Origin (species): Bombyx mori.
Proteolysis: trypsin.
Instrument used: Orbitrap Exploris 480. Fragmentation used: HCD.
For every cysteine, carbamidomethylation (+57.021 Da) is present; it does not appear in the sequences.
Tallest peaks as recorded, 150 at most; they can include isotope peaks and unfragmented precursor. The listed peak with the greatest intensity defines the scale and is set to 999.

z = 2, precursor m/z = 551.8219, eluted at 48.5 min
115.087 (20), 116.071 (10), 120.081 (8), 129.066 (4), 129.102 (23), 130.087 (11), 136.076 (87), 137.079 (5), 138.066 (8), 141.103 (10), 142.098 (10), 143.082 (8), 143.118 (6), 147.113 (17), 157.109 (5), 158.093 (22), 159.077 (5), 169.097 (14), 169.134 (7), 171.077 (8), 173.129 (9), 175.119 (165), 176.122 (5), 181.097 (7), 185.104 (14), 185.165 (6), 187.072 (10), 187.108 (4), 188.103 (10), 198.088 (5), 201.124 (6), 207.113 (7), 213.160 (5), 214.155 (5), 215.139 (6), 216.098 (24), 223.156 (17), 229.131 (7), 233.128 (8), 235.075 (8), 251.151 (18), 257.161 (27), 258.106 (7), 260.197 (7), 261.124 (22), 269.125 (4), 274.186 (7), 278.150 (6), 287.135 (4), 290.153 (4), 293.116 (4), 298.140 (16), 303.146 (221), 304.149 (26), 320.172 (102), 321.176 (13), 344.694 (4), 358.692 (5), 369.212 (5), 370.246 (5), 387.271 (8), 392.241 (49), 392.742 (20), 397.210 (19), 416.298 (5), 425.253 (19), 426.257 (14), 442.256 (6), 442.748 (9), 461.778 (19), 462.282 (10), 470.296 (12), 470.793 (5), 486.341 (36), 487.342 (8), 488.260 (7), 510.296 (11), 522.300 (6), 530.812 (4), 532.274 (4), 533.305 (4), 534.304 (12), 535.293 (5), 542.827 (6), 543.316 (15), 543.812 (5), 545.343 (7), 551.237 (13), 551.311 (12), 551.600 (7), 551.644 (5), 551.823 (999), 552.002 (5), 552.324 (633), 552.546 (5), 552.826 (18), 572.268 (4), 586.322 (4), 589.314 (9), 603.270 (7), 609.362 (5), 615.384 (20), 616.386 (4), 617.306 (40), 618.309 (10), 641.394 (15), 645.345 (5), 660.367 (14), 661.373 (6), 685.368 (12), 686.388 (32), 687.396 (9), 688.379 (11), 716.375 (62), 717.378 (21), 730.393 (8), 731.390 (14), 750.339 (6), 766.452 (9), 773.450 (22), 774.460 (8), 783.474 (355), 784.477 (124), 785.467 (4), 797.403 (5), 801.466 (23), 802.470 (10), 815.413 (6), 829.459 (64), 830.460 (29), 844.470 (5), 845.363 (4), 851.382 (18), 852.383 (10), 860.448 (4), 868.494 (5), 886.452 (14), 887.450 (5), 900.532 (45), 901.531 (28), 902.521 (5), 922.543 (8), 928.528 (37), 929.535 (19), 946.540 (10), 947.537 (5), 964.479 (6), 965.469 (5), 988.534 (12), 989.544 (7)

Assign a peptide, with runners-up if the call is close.
YRPAEVIVR [confident, 99%]

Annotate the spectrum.
136.076: immonium Y | 137.079: immonium Y 13C | 141.103: internal-PA-CO | 157.109: y1-H2O | 158.093: y1-NH3 | 169.097: internal-PA | 175.119: y1 | 176.122: y1 13C | 185.165: internal-VI-CO | 213.160: internal-VI | 257.161: y2-NH3 | 274.186: y2 | 298.140: internal-PAE | 303.146: b2-NH3 | 304.149: b2-NH3 13C | 320.172: b2 | 321.176: b2 13C | 358.692: b6²⁺ | 370.246: y3-NH3 | 387.271: y3 | 392.241: y7²⁺ | 392.742: y7²⁺ 13C | 397.210: internal-PAEV | 461.778: y8-NH3²⁺ | 462.282: y8-NH3²⁺ 13C | 470.296: y8²⁺ | 470.793: y8²⁺ 13C | 486.341: y4 | 487.342: y4 13C | 488.260: b4 | 510.296: internal-PAEVI | 543.316: precursor-NH3²⁺ | 543.812: precursor-NH3²⁺ 13C | 551.823: precursor²⁺ | 552.324: precursor²⁺ 13C | 552.826: precursor²⁺ 13C2 | 589.314: a5 | 609.362: internal-PAEVIV | 615.384: y5 | 616.386: y5 13C | 617.306: b5 | 618.309: b5 13C | 688.379: a6 | 716.375: b6 | 717.378: b6 13C | 766.452: y7-NH3 | 783.474: y7 | 784.477: y7 13C | 801.466: a7 | 802.470: a7 13C | 829.459: b7 | 830.460: b7 13C | 900.532: a8 | 901.531: a8 13C | 922.543: y8-NH3 | 928.528: b8 | 929.535: b8 13C

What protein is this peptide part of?
Carboxylic ester hydrolase (Bmcce-7, E1CGA6), residues 269 to 277.